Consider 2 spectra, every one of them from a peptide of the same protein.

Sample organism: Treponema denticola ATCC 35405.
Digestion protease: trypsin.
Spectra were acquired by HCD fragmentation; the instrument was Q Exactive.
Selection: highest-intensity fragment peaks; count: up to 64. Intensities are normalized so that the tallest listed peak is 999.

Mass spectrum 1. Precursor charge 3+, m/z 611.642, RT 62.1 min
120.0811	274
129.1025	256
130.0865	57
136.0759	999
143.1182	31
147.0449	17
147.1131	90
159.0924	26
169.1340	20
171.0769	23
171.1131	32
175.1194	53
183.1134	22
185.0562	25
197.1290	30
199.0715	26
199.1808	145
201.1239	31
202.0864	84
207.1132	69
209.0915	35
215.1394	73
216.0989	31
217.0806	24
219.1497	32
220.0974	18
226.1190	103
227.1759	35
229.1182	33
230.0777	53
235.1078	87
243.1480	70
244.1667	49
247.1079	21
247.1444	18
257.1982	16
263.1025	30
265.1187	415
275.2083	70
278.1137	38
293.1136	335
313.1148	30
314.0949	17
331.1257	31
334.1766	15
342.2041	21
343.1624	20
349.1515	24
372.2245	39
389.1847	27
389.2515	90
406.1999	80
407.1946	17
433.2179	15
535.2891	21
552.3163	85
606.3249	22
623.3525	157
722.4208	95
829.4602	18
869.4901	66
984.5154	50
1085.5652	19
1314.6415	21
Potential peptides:
1) YELIDNTN[Deamidated]FVAYNKK (very strong)
Explained peaks: immonium Y (136.0759), a2 (265.1187), b2 (293.1136), immonium F (120.0811), y1-18 (129.1025), y5 (623.3525), internal LI-28 (199.1808), y6 (722.4208), y1 (147.1131), y3 (389.2515), internal AY (235.1078), y4 (552.3163), b3 (406.1999), internal NK (243.1480), y2 (275.2083), internal AY-28 (207.1132), y7 (869.4901), y1-17 (130.0865), internal DN (230.0777), y8 (984.5154), y3-17 (372.2245), internal YN (278.1137), internal LI (227.1759), internal ID (229.1182), internal FV-28 (219.1497), internal VA (171.1131), internal VA-28 (143.1182), internal NT (216.0989), internal ID-28 (201.1239), internal DNT (331.1257), internal DNT-18 (313.1148), internal N[Deamidated]F (263.1025), internal TN[Deamidated]-18 (199.0715), internal AYN (349.1515), internal TN[Deamidated] (217.0806), y5-17 (606.3249), internal LID (342.2041), y11 (1314.6415), y4-17 (535.2891), internal IDN (343.1624), y9 (1085.5652), internal FV (247.1444), y2-18 (257.1982), internal VAY (334.1766)

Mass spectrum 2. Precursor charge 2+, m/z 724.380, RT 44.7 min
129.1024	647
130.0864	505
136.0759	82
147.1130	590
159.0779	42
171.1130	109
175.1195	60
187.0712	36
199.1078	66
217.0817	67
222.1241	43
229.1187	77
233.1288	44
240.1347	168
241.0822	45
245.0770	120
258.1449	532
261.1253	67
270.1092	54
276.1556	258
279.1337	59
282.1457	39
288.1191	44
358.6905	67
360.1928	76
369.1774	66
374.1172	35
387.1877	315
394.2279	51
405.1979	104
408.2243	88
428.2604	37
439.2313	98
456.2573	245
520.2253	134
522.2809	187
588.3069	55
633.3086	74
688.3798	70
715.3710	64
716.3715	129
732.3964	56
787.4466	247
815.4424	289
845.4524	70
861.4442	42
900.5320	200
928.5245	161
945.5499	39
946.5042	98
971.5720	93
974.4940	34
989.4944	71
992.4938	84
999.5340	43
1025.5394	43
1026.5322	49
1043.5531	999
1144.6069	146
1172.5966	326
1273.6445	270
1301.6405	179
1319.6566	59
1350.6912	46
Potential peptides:
1) PTTRPYVLDEEK (strong)
Explained peaks: b9 (1043.5531), y1-18 (129.1024), y1 (147.1130), y2-18 (258.1449), y1-17 (130.0864), b10 (1172.5966), y3-18 (387.1877), b7 (815.4424), a11 (1273.6445), y2 (276.1556), a7 (787.4466), b4 (456.2573), a8 (900.5320), b9^2 (522.2809), b11 (1301.6405), b8 (928.5245), a10 (1144.6069), y4 (520.2253), b6 (716.3715), internal DE (245.0770), a2 (171.1130), y3 (405.1979), b4-17 (439.2313), b7^2 (408.2243), y8 (992.4938), immonium Y (136.0759), internal LD (229.1187), internal PYV (360.1928), y5 (633.3086), a6 (688.3798), internal DE-28 (217.0817), internal PY (261.1253), b6^2 (358.6905), b2 (199.1078), parent-18^2 (715.3710), internal PYVLD (588.3069), b9-17 (1026.5322), y11 (1350.6912), internal PY-28 (233.1288), b9-18 (1025.5394), b3-18 (282.1457), a4 (428.2604), internal DEE (374.1172)

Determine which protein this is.
Oligopeptide/dipeptide ABC transporter, periplasmic peptide-binding protein, putative (TDE_0985, Q73P15).

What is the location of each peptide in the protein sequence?
YELIDNTNFVAYNKK (217-231), PTTRPYVLDEEK (252-263).

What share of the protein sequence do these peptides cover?
The covered part amounts to 27 of 645 residues (4%).